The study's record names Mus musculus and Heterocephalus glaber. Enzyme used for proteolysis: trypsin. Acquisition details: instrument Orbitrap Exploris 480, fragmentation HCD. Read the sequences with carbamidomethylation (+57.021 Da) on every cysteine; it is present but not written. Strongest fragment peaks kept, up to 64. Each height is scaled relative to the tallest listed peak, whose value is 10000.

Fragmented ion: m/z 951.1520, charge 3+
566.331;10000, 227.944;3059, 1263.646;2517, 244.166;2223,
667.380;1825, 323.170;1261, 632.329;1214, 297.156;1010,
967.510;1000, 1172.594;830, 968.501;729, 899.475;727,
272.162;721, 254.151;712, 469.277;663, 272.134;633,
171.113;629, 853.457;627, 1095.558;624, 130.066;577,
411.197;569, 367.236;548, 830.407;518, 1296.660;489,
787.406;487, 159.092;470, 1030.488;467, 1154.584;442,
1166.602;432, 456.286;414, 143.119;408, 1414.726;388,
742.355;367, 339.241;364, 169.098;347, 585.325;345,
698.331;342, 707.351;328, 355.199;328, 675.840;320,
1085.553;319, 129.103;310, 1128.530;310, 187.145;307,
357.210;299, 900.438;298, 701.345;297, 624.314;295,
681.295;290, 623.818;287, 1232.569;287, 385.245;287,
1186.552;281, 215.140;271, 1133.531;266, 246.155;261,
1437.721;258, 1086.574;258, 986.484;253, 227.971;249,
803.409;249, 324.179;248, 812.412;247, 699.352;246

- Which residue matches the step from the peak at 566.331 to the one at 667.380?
  Measured gap 101.049 versus residue mass 101.048: a match to threonine (T).

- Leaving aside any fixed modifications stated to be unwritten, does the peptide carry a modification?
  No modifications to list.

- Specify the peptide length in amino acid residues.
  Its length is 26 residues.

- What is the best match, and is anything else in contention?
  #1 VATLAEGKEWSLESSPAQNWTPPQPK - 99%

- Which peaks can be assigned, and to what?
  [(566.331, "y5+"), (1263.646, "y11+"), (244.166, "y2+"), (667.380, "y6+"), (323.170, "int(PPQ)"), (632.329, "y11++"), (297.156, "int(PAQ)"), (967.510, "y8+"), (1172.594, "b11+"), (899.475, "b9+"), (272.162, "b3+"), (254.151, "b3-H2O+"), (469.277, "y4+"), (171.113, "b2+"), (853.457, "y7+"), (1095.558, "y9+"), (411.197, "int(PAQN)"), (367.236, "b4-H2O+"), (159.092, "W immonium"), (1154.584, "b11-H2O+"), (1166.602, "y10+"), (456.286, "b5+"), (143.119, "a2+"), (1414.726, "b13+"), (169.098, "int(PA)"), (585.325, "b6+"), (698.331, "int(PAQNWT)"), (355.199, "y3-NH3+"), (675.840, "y12++"), (1085.553, "b10+"), (129.103, "y1-H2O+"), (187.145, "int(TL-CO)"), (624.314, "y11-NH3++ iso1"), (623.818, "y11-NH3++"), (385.245, "b4+"), (215.140, "int(TL)"), (1437.721, "y13+"), (699.352, "b13-NH3++")]

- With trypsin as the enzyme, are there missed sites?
  1 (after K8).

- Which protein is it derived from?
  ADP-ribosylation factor GTPase-activating protein 1 (Arfgap1, Q9EPJ9, Mus musculus), residues 115 to 140.